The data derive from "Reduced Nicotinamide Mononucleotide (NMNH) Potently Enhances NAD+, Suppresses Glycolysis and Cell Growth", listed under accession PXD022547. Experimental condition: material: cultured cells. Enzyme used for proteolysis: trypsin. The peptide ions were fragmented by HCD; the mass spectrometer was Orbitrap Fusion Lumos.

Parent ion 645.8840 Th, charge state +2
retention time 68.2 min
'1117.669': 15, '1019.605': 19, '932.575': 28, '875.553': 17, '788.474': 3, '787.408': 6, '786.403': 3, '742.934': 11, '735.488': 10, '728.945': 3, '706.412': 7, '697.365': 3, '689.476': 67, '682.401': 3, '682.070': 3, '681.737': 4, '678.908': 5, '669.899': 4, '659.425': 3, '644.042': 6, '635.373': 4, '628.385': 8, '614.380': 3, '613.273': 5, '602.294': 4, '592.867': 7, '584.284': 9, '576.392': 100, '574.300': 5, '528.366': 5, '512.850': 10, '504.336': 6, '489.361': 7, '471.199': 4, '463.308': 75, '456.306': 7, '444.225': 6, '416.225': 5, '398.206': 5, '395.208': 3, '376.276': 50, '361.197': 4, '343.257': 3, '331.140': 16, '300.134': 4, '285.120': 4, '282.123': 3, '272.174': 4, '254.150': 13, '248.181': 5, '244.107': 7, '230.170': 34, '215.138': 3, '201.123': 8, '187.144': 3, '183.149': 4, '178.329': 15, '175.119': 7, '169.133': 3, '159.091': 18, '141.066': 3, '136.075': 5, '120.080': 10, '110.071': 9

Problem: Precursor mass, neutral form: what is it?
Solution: The neutral mass is 1289.753 Da, from (m/z − 1.00728) × 2.

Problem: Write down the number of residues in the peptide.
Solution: Number of residues: 10.

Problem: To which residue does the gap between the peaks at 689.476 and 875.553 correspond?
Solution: Observed difference: 186.077. Matching residue: tryptophan (W). Residue mass: 186.079.

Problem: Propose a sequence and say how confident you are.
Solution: GTLSGWILSK[TMT6plex] 99%

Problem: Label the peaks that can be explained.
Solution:
mz,ion
376.276,y1 +K[TMT6plex]
463.308,y2 +S
576.392,y3 +L
689.476,y4 +I
875.553,y5 +W
932.575,y6 +G
1019.605,y7 +S
602.294,b6
141.066,b2-H2O
254.150,b3-H2O
398.206,b5-H2O
584.284,b6-H2O
697.365,b7-H2O
574.300,a6
187.144,int(TL-CO)
201.123,int(LS)
215.138,int(TL)
244.107,int(GW)
331.140,int(SGW)
444.225,int(LSGW)
159.091,immonium W
230.170,tag ion